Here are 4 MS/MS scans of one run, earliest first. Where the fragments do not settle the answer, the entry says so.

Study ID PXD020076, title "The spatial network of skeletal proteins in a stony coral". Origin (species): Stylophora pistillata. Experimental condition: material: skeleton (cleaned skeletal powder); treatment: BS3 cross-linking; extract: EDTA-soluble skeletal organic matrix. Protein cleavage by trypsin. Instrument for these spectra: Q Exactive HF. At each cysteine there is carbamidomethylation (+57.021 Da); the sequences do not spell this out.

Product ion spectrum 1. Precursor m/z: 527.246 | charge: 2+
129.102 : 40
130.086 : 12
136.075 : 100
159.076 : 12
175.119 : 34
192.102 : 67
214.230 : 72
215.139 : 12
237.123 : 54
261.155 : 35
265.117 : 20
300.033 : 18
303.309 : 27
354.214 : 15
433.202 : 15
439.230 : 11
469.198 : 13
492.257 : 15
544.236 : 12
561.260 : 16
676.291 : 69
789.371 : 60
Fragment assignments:
- y3 +GGK, 261.155
- y5 +GN[+0.9840], 433.202
- y6 +Q, 561.260
- y7 +D, 676.291
- y8 +I, 789.371
- b2 +YT, 265.117
- y1-H2O, 129.102
- y1-NH3, 130.086
- y6-NH3, 544.236
- a2, 237.123
- TI internal, 215.139
- imm Y, 136.075
Peptide: YTIDQGN[+0.9840]GGK
Match confidence: 0.98
Modifications: deamidation on N7 | Bond coverage: 5 of 9

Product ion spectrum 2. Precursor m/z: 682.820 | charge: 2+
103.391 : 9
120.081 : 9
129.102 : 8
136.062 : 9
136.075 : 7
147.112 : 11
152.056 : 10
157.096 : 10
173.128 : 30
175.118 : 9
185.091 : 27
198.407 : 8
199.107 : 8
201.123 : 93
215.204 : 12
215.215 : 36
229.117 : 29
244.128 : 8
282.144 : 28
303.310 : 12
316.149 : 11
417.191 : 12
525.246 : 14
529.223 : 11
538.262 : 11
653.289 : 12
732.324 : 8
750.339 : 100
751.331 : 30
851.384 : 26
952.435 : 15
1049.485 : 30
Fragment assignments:
- y1 +K, 147.112
- y4 +NNY, 538.262
- y5 +N[+0.9840], 653.289
- y6 +P, 750.339
- y7 +T, 851.384
- y8 +T, 952.435
- y9 +P, 1049.485
- y9++, 525.246
- b2 +DI, 229.117
- b3 +S, 316.149
- y1-H2O, 129.102
- y7-H2O++, 417.191
- a2, 201.123
- SP-CO internal, 157.096
- SP internal, 185.091
- PT internal, 199.107
- imm Y, 136.075
Peptide: DISPTTPN[+0.9840]NNYK
Match confidence: 0.90
Modifications: deamidation on N8 | Bond coverage: 8 of 11

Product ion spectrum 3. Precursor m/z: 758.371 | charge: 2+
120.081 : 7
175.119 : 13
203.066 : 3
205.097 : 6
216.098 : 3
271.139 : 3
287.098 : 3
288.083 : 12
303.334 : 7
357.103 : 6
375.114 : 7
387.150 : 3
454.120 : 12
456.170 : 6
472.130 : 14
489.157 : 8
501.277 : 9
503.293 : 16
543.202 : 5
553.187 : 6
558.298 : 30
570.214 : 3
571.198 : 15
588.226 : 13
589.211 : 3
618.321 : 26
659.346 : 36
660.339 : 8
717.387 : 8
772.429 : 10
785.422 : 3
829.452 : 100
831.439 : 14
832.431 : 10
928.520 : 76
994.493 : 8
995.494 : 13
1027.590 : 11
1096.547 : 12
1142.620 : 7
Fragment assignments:
- y1 +R, 175.119
- y4 +PTQ, 501.277
- y5 +G, 558.298
- y6 +T, 659.346
- y7 +L, 772.429
- y8 +G, 829.452
- y9 +V, 928.520
- y10 +V, 1027.590
- b2 +DS, 203.066
- b4 +N[+0.9840]G, 375.114
- b5 +N, 489.157
- b6 +V, 588.226
- b4-H2O, 357.103
- b5-NH3, 472.130
- b6-H2O, 570.214
- b6-NH3, 571.198
- GNV internal, 271.139
- N[+0.9840]GN internal, 287.098
Peptide: DSN[+0.9840]GNVVGLTGPTQR
Match confidence: 0.98
Modifications: deamidation on N3 | Bond coverage: 10 of 14

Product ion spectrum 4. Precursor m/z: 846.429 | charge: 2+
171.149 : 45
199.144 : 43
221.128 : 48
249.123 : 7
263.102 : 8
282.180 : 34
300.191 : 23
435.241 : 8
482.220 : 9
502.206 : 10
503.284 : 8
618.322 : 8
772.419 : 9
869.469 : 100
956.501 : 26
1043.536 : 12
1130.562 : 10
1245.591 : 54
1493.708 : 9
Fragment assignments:
- y4, 503.284
- y7 +PTA, 772.419
- y8 +P, 869.469
- y8++, 435.241
- y9 +S, 956.501
- y10 +S, 1043.536
- y11 +S, 1130.562
- y12 +N[+0.9840], 1245.591
- y14 +TF, 1493.708
- b2 +VV, 199.144
- b3 +T, 300.191
- b3-H2O, 282.180
- a2, 171.149
- TF-CO internal, 221.128
- TF internal, 249.123
- FN[+0.9840] internal, 263.102
- PPTAN[+0.9840] internal, 482.220
Peptide: VVTFN[+0.9840]SSSPPTAN[+0.9840]QLK
Match confidence: 0.80
Other candidates: VVTFN[+0.9840]SSSPPTANQ[+0.9840]LK, probability 0.20